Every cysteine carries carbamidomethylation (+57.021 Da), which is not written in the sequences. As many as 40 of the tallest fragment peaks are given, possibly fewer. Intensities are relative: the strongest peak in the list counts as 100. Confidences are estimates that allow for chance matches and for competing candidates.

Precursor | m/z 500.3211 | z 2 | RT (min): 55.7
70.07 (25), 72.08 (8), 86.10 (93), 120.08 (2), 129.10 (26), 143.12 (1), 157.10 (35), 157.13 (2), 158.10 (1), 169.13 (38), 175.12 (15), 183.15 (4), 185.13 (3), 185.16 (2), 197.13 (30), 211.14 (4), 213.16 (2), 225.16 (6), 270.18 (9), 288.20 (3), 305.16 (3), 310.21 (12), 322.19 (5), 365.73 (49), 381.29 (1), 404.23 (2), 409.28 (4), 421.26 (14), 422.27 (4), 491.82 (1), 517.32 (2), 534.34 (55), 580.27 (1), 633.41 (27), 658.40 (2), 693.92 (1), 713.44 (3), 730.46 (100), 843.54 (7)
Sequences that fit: {"GVLPVIVFR": "99%"}
Elemental formula: C49H82N12O10; Theoretical neutral mass: 998.6277 Da; Precursor mass error: -0.0 ppm; Protein match: Lyase (FRAAL2073, Q0RP13); Protein's organism: Frankia alni; Measured neutral mass: 998.628 Da; Order not fixed by the main ion series: G1-V2
Annotation: 70.07 [P immonium] | 72.08 [V immonium] | 86.10 [L/I immonium] | 120.08 [F immonium] | 129.10 [a2] | 157.10 [b2] | 158.10 [b2 iso1] | 169.13 [internal-PV-CO] | 175.12 [y1] | 183.15 [internal-LP-CO] | 185.16 [internal-VL-CO] | 197.13 [internal-PV] | 211.14 [internal-LP] | 213.16 [internal-VL] | 270.18 [b3] | 305.16 [y2-NH3] | 310.21 [internal-VLP] | 322.19 [y2] | 365.73 [y6++] | 404.23 [y3-NH3] | 409.28 [internal-VLPV] | 421.26 [y3] | 517.32 [y4-NH3] | 534.34 [y4] | 633.41 [y5] | 713.44 [y6-NH3] | 730.46 [y6] | 843.54 [y7]

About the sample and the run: The biological source of the sample is Frankia alni ACN14a. The proteins had been digested by trypsin. The instrument in this experiment was Q Exactive.